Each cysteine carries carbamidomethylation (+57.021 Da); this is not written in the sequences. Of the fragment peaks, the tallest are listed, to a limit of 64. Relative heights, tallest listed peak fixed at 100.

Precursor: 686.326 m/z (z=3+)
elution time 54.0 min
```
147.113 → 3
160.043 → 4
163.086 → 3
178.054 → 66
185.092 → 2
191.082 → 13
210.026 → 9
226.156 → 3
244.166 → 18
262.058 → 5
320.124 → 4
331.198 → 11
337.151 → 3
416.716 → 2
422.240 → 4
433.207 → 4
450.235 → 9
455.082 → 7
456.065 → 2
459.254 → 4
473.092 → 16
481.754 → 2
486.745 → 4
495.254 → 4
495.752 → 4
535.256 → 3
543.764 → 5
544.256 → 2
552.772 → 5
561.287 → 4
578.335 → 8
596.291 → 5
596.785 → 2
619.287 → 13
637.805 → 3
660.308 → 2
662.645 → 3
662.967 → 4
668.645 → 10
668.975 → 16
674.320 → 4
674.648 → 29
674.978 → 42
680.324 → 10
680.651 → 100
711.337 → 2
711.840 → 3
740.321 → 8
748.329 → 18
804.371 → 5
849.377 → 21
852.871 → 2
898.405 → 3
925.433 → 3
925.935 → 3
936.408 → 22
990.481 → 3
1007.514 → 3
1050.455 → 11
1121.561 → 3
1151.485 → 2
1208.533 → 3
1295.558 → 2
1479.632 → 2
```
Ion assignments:
  147.11 y1 +K
  244.17 y2 +P
  331.20 y3 +S
  459.25 y4 +Q
  619.29 y5 +C
  748.33 y6 +E
  849.38 y7 +T
  936.41 y8 +S
  1050.46 y9 +N
  1151.49 y10 +T
  1208.53 y11 +G
  1295.56 y12 +S
  1479.63 y14 +PS
  740.32 y14²⁺
  804.37 y15²⁺ +K
  337.15 b3 +KGE[Cation:Na]
  450.24 b4 +I
  578.34 b5 +K
  1007.51 b10
  1121.56 b11 +N
  561.29 b11²⁺
  226.16 y2-H2O
  320.12 b3-NH3
  433.21 b4-NH3
  416.72 b8-NH3²⁺
  990.48 b10-NH3
  495.25 b10-H2O²⁺
  495.75 b10-NH3²⁺
  552.77 b11-NH3²⁺
  596.29 b12-NH3²⁺
  711.34 b14-NH3²⁺
  898.41 b17-H2O²⁺
  422.24 a4
  680.32 parent-H2O³⁺
  680.65 parent-NH3³⁺
  185.09 internal-PS
  711.84 b14-NH3²⁺ iso1
Putative peptide: KGEIKPSSGTNSTECQSPK with a sodium ion in place of a proton (+21.982 Da) (unlocalised)
Probability correct: 90%
Measured neutral mass: 2055.956 Da

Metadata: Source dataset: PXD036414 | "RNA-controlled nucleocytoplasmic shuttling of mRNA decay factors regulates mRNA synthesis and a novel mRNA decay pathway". The sample under study is from Saccharomyces cerevisiae. The sample: treatment: anti-FLAG pull-down (bait Xrn1-FLAG); extract: SDS-PAGE in-gel tryptic digest. Peptides were generated by digestion with trypsin. MS2 spectra: HCD, acquired on Q Exactive.